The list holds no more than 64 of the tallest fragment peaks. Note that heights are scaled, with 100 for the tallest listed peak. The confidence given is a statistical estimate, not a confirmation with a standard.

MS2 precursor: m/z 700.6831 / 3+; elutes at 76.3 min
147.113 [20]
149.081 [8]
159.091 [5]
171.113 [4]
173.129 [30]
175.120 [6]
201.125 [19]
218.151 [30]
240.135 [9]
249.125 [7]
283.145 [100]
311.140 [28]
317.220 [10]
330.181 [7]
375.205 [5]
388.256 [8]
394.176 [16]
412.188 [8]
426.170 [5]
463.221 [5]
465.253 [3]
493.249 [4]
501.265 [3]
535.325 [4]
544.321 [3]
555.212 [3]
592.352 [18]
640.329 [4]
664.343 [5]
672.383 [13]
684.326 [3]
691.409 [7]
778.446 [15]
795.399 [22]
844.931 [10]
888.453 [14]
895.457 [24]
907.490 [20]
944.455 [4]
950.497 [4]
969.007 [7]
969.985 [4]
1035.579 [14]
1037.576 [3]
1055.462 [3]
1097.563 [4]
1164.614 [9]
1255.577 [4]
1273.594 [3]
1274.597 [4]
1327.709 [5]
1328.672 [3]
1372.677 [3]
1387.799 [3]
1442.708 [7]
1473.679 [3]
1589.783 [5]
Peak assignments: y1 147.11, int AV 171.11, y2-NH3 201.13, y2 218.15, int FT 249.13, a2 283.15, b2 311.14, y3 317.22, int VGFA 375.21, y4 388.26, b3-H2O 394.18, b3 412.19, int FDY 426.17, int TVFD 463.22, b4-H2O 493.25, y5 535.33, int FDYE 555.21, y6 592.35, y12(2+) 664.34, y7 691.41, y8 778.45, y14(2+) 795.40, y15(2+) 844.93, y16(2+) 895.46, y9 907.49, y17(2+) 969.01, y10 1035.58, y11 1164.61, y12 1327.71, y13 1442.71, y14 1589.78
Best match: YFTVFDYEKESVGFAVAK
Est. probability: 0.99
Modified residues: none; Calculated monoisotopic mass: 2099.0252 Da; Mass error: +1.1 ppm; Matched intensity: 75%; Bond coverage: 17 of 17; From protein: Plasmepsin IV (PMIV, Q8IM16); Location: 430-447; Measured neutral mass: 2099.027 Da; Residues the ladder does not order: none

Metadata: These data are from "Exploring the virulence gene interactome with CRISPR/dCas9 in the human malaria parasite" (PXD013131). Taxonomy: Plasmodium falciparum 3D7. Recorded for this sample: strain: 3D7. The digesting enzyme was trypsin. Acquired on Q Exactive HF-X with HCD.